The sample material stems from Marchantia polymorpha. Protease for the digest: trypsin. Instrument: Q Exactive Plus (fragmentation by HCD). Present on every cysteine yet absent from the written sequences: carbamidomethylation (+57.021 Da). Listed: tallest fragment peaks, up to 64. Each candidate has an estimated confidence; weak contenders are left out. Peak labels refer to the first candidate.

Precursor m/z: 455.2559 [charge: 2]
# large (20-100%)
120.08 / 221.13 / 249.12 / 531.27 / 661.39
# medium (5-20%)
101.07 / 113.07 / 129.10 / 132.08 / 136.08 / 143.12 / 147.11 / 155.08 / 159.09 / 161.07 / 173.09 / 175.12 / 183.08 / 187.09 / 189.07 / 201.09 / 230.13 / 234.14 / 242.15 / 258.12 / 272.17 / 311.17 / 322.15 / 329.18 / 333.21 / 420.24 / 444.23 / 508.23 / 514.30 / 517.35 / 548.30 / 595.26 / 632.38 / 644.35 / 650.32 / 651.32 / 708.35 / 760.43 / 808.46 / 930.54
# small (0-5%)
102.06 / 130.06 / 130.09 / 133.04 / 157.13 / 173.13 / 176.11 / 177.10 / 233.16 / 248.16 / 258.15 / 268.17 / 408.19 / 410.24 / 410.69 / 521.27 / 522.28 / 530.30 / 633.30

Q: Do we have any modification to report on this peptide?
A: Nope.

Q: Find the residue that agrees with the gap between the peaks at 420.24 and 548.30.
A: The gap comes to 128.06. The residue that fits is glutamine (Q), residue mass 128.06.

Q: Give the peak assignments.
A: 147.11 (y1 +K) | 234.14 (y2 +S) | 333.21 (y3 +V) | 420.24 (y4 +S) | 548.30 (y5 +Q) | 661.39 (y6 +L) | 808.46 (y7 +F) | 249.12 (b2 +TF) | 129.10 (y1-H2O) | 130.09 (y1-NH3) | 530.30 (y5-H2O) | 221.13 (a2) | 242.15 (internal-LQ) | 311.17 (internal-LQS-H2O) | 329.18 (internal-LQS) | 101.07 (imm. Q) | 120.08 (imm. F)

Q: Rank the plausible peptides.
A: TFLQSVSK
How sure: firm, 99%

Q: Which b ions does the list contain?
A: b2.

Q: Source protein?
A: NPH3 domain-containing protein (AXG93_1513s1120, A0A176WCD9), residues 693 to 700; the same sequence is also encoded elsewhere (other genes: 1).

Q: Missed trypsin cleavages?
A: The peptide contains none.

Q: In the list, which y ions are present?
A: y1, y2, y3, y4, y5, y6 and y7.